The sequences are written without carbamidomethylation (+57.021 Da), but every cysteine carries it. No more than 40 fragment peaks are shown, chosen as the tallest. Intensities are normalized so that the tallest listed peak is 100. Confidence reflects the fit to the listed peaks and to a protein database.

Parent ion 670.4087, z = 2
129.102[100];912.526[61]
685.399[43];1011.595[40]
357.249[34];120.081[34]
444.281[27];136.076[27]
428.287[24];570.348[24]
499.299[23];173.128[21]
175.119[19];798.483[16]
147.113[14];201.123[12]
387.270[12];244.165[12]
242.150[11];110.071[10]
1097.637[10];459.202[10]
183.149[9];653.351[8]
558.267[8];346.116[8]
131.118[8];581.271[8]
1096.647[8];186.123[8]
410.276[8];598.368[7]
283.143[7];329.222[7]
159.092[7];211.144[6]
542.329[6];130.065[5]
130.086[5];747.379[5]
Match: SLKVNISVPNLR
Certainty: near certain
Next best: none
Formula: C59H106N18O17 | Calculated monoisotopic mass: 1338.7983 Da | Share of listed intensity explained: 43% | Bonds covered: 8 of 11 | Precursor neutral mass: 1338.803 Da | Stretches of unproven order: S1-L2, P9-L11
Assigned peaks: 173.128 a2, 175.119 y1, 201.123 b2, 329.222 b3, 410.276 b4-H2O, 428.287 b4, 499.299 y4, 542.329 b5, 570.348 y10^2, 598.368 y5, 685.399 y6, 798.483 y7, 912.526 y8, 1011.595 y9

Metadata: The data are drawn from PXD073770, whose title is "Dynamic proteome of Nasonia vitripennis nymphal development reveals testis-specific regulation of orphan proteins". The biological material was derived from Nasonia vitripennis. Tissues crushed in liquid nitrogen, lysed in PBS with 0.1% SDS and protease inhibitors; 15 µg short-run SDS-PAGE, single band in-gel reduced, alkylated, trypsin-digested; label-free nanoLC-MS/MS on Q Exactive HF. Digestion of the proteins employed trypsin. The measurements were made on Q Exactive HF.